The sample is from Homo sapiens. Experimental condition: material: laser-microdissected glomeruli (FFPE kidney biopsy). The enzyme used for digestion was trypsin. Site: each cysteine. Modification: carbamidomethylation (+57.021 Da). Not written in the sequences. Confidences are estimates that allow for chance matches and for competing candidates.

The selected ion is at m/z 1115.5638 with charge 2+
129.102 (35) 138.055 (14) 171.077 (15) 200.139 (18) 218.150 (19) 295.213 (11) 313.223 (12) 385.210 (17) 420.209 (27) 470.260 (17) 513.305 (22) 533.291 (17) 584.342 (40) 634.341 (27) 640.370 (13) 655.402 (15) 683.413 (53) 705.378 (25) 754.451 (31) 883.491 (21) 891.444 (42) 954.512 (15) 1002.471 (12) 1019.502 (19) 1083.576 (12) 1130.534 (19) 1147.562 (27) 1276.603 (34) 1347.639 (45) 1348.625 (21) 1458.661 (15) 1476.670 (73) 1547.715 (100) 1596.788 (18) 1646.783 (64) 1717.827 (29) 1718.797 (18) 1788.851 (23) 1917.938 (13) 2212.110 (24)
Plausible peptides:
1) AKLEAAVAEAEQQGEATLSDAK (near certain)
Chemical formula: C93H156N26O37
Theoretical neutral mass: 2229.1125 Da
Precursor error: +0.3 ppm
Explained intensity: 85%
Bond coverage: 17 of 21
Residues whose order the peaks leave open: A1-K2, G14-E15, S19-D20, A21-K22
Fragment matches:
129.102 → y1-18
200.139 → b2
218.150 → y2
295.213 → b3-18
313.223 → b3
385.210 → int LEAA
420.209 → y4
513.305 → b5
533.291 → y5
584.342 → b6
634.341 → y6
683.413 → b7
705.378 → y7
754.451 → b8
883.491 → b9
891.444 → y9
1002.471 → y10-17
1019.502 → y10
1083.576 → b11
1130.534 → y11-17
1147.562 → y11
1276.603 → y12
1347.639 → y13
1458.661 → y14-18
1476.670 → y14
1547.715 → y15
1596.788 → b16
1646.783 → y16
1717.827 → y17
1788.851 → y18